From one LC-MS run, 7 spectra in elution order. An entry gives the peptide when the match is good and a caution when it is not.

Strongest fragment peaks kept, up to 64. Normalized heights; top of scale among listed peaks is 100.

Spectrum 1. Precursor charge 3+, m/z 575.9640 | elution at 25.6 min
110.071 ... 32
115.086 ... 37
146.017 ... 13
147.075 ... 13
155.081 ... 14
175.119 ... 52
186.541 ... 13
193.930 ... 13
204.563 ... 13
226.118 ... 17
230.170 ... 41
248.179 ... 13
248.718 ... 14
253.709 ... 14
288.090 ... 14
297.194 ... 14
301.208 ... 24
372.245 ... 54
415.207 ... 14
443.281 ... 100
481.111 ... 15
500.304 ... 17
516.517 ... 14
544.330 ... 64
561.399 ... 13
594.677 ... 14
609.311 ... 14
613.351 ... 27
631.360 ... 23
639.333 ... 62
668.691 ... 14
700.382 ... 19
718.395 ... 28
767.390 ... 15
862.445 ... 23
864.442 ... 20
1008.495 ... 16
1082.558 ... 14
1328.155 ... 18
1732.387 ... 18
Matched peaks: 175.119 [y1], 639.333 [y5], 767.390 [y6], 864.442 [y7], 1008.495 [y9], 301.208 [b1], 372.245 [b2], 443.281 [b3], 544.330 [b4], 631.360 [b5], 718.395 [b6], 862.445 [b8], 613.351 [b5-18], 700.382 [b6-18], 155.081 [int. GP], 226.118 [int. PQ], 110.071 [immonium H], 230.170 [intact tag]
Leading candidate: [TMT6plex]-AAATSSSGPQAQQHR
Confidence in the match: very strong
Monoisotopic mass: 1724.8757 Da
Error: -3.2 ppm
Intensity explained: 65%
Protein match: 7SK snRNA methylphosphate capping enzyme (MEPCE, Q7L2J0)
Neutral mass: 1724.870 Da
Order not shown by the fragments: S7-G8, A11-H14

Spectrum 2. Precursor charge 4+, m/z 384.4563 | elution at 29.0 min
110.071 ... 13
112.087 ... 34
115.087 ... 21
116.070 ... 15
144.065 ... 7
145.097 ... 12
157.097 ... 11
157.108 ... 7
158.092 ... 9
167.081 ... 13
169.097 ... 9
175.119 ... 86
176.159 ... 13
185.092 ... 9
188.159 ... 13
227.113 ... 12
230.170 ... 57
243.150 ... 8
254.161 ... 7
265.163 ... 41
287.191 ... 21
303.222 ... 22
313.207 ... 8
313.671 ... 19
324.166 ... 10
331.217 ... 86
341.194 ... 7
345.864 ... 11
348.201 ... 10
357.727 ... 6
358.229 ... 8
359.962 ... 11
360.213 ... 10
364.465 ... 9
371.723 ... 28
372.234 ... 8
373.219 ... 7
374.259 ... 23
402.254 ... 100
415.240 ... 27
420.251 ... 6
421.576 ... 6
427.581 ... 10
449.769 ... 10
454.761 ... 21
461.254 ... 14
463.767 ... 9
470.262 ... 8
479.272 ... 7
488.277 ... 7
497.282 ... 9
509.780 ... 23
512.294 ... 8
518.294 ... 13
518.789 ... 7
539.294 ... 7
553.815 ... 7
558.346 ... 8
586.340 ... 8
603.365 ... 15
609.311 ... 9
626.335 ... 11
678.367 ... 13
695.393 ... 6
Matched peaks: 175.119 [y1], 265.163 [y4(2+)], 331.217 [b1], 402.254 [b2], 586.340 [b4], 371.723 [b5(2+)], 420.251 [b6(2+)], 157.108 [y1-18], 158.092 [y1-17], 313.207 [y2-18], 415.240 [y3-17], 512.294 [y4-17], 695.393 [y6-98], 348.201 [y6-98(2+)], 518.294 [y9-98(2+)], 454.761 [b7-98(2+)], 553.815 [b9-98(2+)], 303.222 [a1], 374.259 [a2], 558.346 [a4], 359.962 [prec-98(4+)], 157.097 [int. PS-28], 167.081 [int. PS-18], 169.097 [int. AP], 185.092 [int. PS], 254.161 [int. RP], 341.194 [int. PSR], 112.087 [immonium R-17], 230.170 [intact tag], 360.213 [prec-98(4+) isotope]
Leading candidate: [TMT6plex]-TAPSRPS[Phospho]PTRR
Confidence in the match: very strong
Monoisotopic mass: 1533.7980 Da
Error: -1.2 ppm
Intensity explained: 65%
Protein match: Nuclear receptor coactivator 5 (NCOA5, Q9HCD5)
Neutral mass: 1533.796 Da
Order not shown by the fragments: P3-S4, P8-R10

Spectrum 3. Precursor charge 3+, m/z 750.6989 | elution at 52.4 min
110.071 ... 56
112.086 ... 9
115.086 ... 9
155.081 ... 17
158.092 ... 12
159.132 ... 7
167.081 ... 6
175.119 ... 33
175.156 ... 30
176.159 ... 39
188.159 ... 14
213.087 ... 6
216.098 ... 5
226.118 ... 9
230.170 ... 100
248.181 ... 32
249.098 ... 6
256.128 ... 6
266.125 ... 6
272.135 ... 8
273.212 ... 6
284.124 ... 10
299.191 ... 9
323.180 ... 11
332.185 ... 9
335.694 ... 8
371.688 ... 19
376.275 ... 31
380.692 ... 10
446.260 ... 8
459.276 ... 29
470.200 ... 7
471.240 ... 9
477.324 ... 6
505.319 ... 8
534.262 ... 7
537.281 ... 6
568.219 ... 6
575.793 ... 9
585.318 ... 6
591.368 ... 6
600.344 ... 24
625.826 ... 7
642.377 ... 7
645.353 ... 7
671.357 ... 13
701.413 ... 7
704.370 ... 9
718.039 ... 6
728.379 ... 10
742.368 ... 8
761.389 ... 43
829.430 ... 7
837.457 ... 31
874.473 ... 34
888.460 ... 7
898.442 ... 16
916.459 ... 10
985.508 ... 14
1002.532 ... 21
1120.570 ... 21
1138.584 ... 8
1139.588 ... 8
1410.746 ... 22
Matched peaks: 175.119 [y1], 534.262 [y5], 704.370 [y7], 761.389 [y8], 874.473 [y9], 1002.532 [y10], 1139.588 [y11], 645.353 [b4], 323.180 [b4(2+)], 380.692 [b5(2+)], 158.092 [y1-17], 985.508 [y10-17], 471.240 [b3-18], 742.368 [b5-18], 371.688 [b5-18(2+)], 575.793 [b9-98(2+)], 718.039 [prec-98(3+)], 110.071 [immonium H], 112.086 [immonium R-17], 230.170 [intact tag]
Leading candidate: [TMT6plex]-SGDRN[Deamidated]GLT[Phospho]HQLGGLSQGSR
Confidence in the match: strong
Monoisotopic mass: 2249.0753 Da
Error: -0.2 ppm
Intensity explained: 44%
Protein match: NF-kappa-B-activating protein (NKAP, Q8N5F7)
Neutral mass: 2249.075 Da
Order not shown by the fragments: S1-R4, G6-T8, G13-L14, S15-S18

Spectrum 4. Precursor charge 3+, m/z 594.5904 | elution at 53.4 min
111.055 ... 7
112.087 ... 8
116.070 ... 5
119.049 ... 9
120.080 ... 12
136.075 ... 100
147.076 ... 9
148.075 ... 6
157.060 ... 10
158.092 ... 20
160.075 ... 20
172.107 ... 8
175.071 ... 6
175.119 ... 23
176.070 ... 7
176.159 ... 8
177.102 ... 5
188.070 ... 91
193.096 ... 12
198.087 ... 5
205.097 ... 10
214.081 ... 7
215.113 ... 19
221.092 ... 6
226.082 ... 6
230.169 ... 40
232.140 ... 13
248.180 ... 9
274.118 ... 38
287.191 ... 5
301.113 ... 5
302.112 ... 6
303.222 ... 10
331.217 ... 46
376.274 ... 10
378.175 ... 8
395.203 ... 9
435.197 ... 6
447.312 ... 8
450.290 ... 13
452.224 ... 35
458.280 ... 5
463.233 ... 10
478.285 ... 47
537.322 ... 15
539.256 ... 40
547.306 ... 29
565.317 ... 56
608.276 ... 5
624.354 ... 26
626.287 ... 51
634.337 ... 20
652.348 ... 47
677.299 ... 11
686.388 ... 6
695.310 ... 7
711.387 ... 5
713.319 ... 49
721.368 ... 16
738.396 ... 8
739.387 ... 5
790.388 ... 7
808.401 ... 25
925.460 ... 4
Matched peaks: 175.119 [y1], 232.140 [y2], 395.203 [y3], 452.224 [y4], 539.256 [y5], 626.287 [y6], 713.319 [y7], 331.217 [b1], 478.285 [b2], 565.317 [b3], 652.348 [b4], 739.387 [b5], 158.092 [y1-17], 215.113 [y2-17], 378.175 [y3-17], 435.197 [y4-17], 608.276 [y6-18], 695.310 [y7-18], 547.306 [b3-18], 634.337 [b4-18], 721.368 [b5-18], 808.401 [b6-98], 303.222 [a1], 450.290 [a2], 537.322 [a3], 624.354 [a4], 711.387 [a5], 147.076 [int. SS-28], 157.060 [int. SS-18], 175.071 [int. SS], 193.096 [int. GY-28], 221.092 [int. GY], 112.087 [immonium R-17], 120.080 [immonium F], 136.075 [immonium Y], 230.169 [intact tag]
Leading candidate: [TMT6plex]-TFSSSS[Phospho]YSSSGYGR
Confidence in the match: moderate
Other contenders: [TMT6plex]-TFSSS[Phospho]SYSSSGYGR (very weak)
The peaks do not settle the modification site.
Protein match: Plectin (PLEC, Q15149)
Neutral mass: 1780.749 Da

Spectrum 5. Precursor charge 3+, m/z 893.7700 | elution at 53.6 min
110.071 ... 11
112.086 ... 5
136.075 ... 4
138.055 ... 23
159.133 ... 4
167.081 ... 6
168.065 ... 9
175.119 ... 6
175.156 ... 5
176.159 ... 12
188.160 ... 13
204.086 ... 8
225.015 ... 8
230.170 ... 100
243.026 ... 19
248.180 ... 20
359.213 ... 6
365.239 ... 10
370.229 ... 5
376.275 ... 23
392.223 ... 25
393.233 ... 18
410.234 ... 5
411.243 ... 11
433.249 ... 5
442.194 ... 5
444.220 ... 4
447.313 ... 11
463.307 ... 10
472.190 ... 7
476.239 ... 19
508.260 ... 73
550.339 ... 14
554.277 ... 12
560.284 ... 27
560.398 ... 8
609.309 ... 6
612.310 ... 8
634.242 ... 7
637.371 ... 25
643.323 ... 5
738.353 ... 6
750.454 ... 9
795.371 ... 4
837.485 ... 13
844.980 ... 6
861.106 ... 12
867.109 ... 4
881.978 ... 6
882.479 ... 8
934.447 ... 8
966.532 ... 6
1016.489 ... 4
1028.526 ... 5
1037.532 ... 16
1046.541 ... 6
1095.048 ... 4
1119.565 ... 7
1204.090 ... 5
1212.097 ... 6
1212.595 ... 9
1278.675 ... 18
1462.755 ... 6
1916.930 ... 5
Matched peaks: 376.275 [y1], 463.307 [y2], 550.339 [y3], 637.371 [y4], 750.454 [y5], 837.485 [y6], 966.532 [y7], 1278.675 [y10], 1462.755 [y12], 393.233 [b1], 508.260 [b2], 1037.532 [y18-98(2+)], 1095.048 [y19-98(2+)], 1119.565 [b8-98], 560.284 [b8-98(2+)], 1016.489 [b17-98(2+)], 365.239 [a1], 861.106 [prec-98(3+)], 442.194 [int. PSQE], 112.086 [immonium R-17], 136.075 [immonium Y], 230.170 [intact tag]
Leading candidate: [TMT6plex]-YN[Deamidated]T[Phospho]EGRVSPSPSQESLSSSK[TMT6plex]
Confidence in the match: strong
Monoisotopic mass: 2678.2842 Da
Error: +1.5 ppm
Intensity explained: 53%
Protein match: WD repeat-containing protein 44 (WDR44, Q5JSH3)
Neutral mass: 2678.288 Da
Order not shown by the fragments: T3-S8, P9-S10, P11-Q13

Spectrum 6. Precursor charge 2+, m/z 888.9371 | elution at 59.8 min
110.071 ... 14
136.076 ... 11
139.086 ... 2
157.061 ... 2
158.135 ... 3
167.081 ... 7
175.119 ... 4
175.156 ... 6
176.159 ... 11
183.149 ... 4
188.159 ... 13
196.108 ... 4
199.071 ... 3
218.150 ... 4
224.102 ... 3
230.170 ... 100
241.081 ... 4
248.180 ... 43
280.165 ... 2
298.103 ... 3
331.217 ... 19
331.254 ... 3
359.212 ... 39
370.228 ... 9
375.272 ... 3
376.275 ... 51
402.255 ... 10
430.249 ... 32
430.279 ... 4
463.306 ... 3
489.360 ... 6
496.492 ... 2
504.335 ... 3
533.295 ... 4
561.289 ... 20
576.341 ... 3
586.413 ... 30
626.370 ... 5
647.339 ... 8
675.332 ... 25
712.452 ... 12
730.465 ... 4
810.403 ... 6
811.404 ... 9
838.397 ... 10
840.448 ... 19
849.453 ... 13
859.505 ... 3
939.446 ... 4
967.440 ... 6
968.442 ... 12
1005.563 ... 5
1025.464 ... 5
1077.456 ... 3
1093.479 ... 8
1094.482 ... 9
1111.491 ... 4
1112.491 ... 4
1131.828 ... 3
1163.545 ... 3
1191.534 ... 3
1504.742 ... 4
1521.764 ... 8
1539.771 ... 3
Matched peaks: 376.275 [y1], 489.360 [y2], 586.413 [y3], 359.212 [b1], 430.249 [b2], 561.289 [b3], 675.332 [b4], 838.397 [b5], 967.440 [b6], 712.452 [y5-98], 1093.479 [b8-98], 331.217 [a1], 402.255 [a2], 533.295 [a3], 647.339 [a4], 810.403 [a5], 939.446 [a6], 136.076 [immonium Y], 230.170 [intact tag], 1094.482 [b8-98 isotope]
Leading candidate: [TMT6plex]-EAMNYEGS[Phospho]PIK[TMT6plex]
Confidence in the match: very strong
Monoisotopic mass: 1775.8571 Da
Error: +1.4 ppm
Intensity explained: 60%
Protein match: Nucleophosmin (NPM1, P06748)
Neutral mass: 1775.860 Da
Order not shown by the fragments: G7-S8

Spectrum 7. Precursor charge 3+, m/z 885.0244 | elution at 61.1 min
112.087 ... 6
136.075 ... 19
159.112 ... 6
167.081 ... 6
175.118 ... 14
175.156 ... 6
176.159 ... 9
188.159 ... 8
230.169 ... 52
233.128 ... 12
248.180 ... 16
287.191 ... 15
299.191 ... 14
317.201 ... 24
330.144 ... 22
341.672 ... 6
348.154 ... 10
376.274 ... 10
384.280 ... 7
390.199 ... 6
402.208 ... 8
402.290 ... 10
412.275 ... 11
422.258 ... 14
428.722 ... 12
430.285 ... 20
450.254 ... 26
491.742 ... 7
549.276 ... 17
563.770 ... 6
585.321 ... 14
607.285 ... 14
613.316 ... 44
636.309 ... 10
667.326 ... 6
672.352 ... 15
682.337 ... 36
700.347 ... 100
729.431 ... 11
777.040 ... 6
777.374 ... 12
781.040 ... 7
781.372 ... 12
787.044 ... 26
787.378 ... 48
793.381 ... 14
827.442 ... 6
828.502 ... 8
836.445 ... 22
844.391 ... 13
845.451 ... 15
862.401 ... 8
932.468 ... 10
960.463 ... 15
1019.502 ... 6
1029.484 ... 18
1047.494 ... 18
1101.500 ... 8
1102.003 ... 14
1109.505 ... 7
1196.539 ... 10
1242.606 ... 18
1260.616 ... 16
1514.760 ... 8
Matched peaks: 175.118 [y1], 287.191 [b1], 450.254 [b2], 613.316 [b3], 700.347 [b4], 960.463 [b6], 1047.494 [b7], 402.208 [y4-98], 682.337 [b4-18], 1029.484 [b7-18], 422.258 [a2], 585.321 [a3], 672.352 [a4], 932.468 [a6], 1019.502 [a7], 330.144 [int. YSP-18], 348.154 [int. YSP], 112.087 [immonium R-17], 136.075 [immonium Y], 230.169 [intact tag]
Leading candidate: [TMT6plex]-GYYSPYSVS[Phospho]GSGS[Phospho]TAGSRTGS[Phospho]R
Confidence in the match: very weak
Other contenders: [TMT6plex]-GYYSPYSVSGS[Phospho]GS[Phospho]TAGSRTGS[Phospho]R (very weak); [TMT6plex]-GYYSPYSVS[Phospho]GS[Phospho]GSTAGSRTGS[Phospho]R (very weak); [TMT6plex]-GYYSPYSVS[Phospho]GSGS[Phospho]TAGSRT[Phospho]GSR (very weak)
The peaks do not settle the modification site.
Neutral mass: 2652.051 Da

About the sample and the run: Sample: Homo sapiens. Four biliary tract cancer cell lines were treated with the LAT1-specific inhibitor JPH203 to examine changes in protein expression and phosphorylation signalling. Treated and control samples of each cell line were labelled with tandem mass tags and analysed as whole proteome and as IMAC-enriched phosphoproteome, each labelled set split into several fractions. Conditions of this sample: strain: KKU-213; material: biliary tract cancer cells; extract: IMAC phosphopeptide enrichment. The sample was digested using trypsin. Data were collected on Q Exactive.